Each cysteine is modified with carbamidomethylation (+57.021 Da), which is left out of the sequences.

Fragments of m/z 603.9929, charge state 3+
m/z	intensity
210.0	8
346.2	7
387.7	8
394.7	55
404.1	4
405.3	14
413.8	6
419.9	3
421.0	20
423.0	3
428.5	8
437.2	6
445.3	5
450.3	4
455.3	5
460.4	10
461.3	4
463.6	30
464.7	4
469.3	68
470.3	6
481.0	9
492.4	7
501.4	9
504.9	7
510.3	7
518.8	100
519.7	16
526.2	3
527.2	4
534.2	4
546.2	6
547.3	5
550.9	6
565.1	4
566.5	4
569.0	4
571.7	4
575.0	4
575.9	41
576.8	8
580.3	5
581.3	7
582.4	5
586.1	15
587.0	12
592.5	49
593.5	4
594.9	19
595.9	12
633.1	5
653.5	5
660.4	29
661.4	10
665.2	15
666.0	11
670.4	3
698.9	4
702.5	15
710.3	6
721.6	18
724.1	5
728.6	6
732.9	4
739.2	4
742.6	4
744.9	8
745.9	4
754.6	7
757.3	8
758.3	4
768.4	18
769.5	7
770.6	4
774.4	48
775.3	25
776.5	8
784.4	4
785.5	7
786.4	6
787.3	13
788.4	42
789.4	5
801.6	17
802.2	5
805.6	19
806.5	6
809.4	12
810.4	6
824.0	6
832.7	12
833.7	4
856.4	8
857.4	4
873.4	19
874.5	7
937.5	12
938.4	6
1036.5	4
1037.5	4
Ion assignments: 346.2 -> y3, 445.3 -> y4, 546.2 -> y5, 660.4 -> y7, 774.4 -> y8, 387.7 -> y8^2, 873.4 -> y9, 501.4 -> y10^2, 450.3 -> b4, 581.3 -> b5, 710.3 -> b6, 809.4 -> b7, 405.3 -> b7^2, 937.5 -> b8, 469.3 -> b8^2, 1036.5 -> b9, 518.8 -> b9^2, 575.9 -> b10^2, 768.4 -> b15^2, 460.4 -> b8-18^2, 832.7 -> b16^2 or y16-18^2, 661.4 -> y7 13C, 775.3 -> y8 13C, 810.4 -> b7 13C, 874.5 -> y9 13C, 938.4 -> b8 13C
Putative IDs:
#1 KAHLMEVQVNGGTVAQK	confident
Explained intensity: 42%
Bond coverage: 11 of 16
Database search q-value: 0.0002
Measured neutral mass: 1808.957 Da
Residues the ladder does not order: K1-L4, Q16-K17

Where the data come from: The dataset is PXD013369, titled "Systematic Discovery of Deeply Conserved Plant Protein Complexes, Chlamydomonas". Source species: Chlamydomonas reinhardtii. Recorded for this sample: run type: fraction series; strain: UTEX 2337 (cell wall-less); material: whole cells; extract: nuclear extract (CelLytic PN kit); method: size exclusion fractionation (BioSep-SEC-s4000), Orbitrap Fusion; fraction: 14. Protein digestion was performed with trypsin. The fragment scans are low resolution (about ±0.5 m/z).